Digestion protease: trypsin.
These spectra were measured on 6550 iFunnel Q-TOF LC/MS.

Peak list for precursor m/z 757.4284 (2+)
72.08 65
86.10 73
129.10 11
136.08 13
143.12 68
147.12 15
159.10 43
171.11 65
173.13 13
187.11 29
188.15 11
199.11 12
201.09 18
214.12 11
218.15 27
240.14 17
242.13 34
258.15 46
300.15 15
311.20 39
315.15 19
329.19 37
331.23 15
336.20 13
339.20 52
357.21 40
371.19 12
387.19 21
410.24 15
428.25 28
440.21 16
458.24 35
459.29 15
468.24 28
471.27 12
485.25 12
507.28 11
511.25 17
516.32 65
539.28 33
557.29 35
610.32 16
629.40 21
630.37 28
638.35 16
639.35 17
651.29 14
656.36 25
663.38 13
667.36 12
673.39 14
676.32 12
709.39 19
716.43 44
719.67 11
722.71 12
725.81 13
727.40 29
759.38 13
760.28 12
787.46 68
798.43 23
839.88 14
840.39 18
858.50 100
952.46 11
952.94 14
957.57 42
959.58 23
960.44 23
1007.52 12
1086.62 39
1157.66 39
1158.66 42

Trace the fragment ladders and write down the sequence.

Taking the precursor at m/z 757.4284 with its charge of 2+, we get a neutral mass of 1512.842 Da.

Reading from the C-terminal end, the y series starts at water plus a proton (19.018):
y1 147.12: +128.10 = K
y2 218.15: +71.03 = A
y3 331.23: +113.08 = L/I
y ion 459.29: +128.06 = a gap that may be Q, or A + G (this step gives no order)
y ion 516.32: +57.03 = G
y ion 629.40: +113.08 = L/I
y ion 716.43: +87.03 = S
y ion 787.46: +71.03 = A
y ion 858.50: +71.04 = A
y ion 957.57: +99.07 = V
y ion 1086.62: +129.05 = E
y ion 1157.66: +71.04 = A
From the end of the y ladder to the whole peptide (MH+): 356.19 = an unassigned stretch

b ions: N-terminus first, starting mass one proton (1.007):
b2 171.11: +170.10 = a gap that may be A + V, or G + L/I (this step gives no order)
b3 258.15: +87.04 = S
b4 357.21: +99.06 = V
b5 428.25: +71.04 = A
b6 557.29: +129.04 = E
b7 656.36: +99.07 = V
b8 727.40: +71.04 = A
b9 798.43: +71.03 = A

Reading, N- to C-terminus: [170.10 Da]SVAEVAASLG[128.06 Da]LAK (unresolved stretches are given as masses). Any L could be I.

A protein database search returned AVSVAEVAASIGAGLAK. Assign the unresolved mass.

AV accounts for the 170.10 gap (calc. 170.106).
AG accounts for the 128.06 gap (calc. 128.059).
Peptide mass: 1512.851 Da (calculated).

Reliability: very strong
What each peak is: imm. V at 72.08 | imm. L/I at 86.10 | y1-H2O at 129.10 | a2 at 143.12 | y1 at 147.12 | b2 at 171.11 | internal VS at 187.11 | internal AE at 201.09 | y2 at 218.15 | b3-H2O at 240.14 | b3 at 258.15 | internal VAE at 300.15 | y3 at 331.23 | b4-H2O at 339.20 | b4 at 357.21 | internal AEVA at 371.19 | internal SVAE at 387.19 | b5-H2O at 410.24 | b5 at 428.25 | y5 at 459.29 | y6 at 516.32 | b6-H2O at 539.28 | b6 at 557.29 | y7 at 629.40 | b7-H2O at 638.35 | b7 at 656.36 | y15-H2O++ at 663.38 | b8-H2O at 709.39 | y8 at 716.43 | b8 at 727.40 | y9 at 787.46 | b9 at 798.43 | y10 at 858.50 | y11 at 957.57 | y12 at 1086.62 | y13 at 1157.66 | y13 iso1 at 1158.66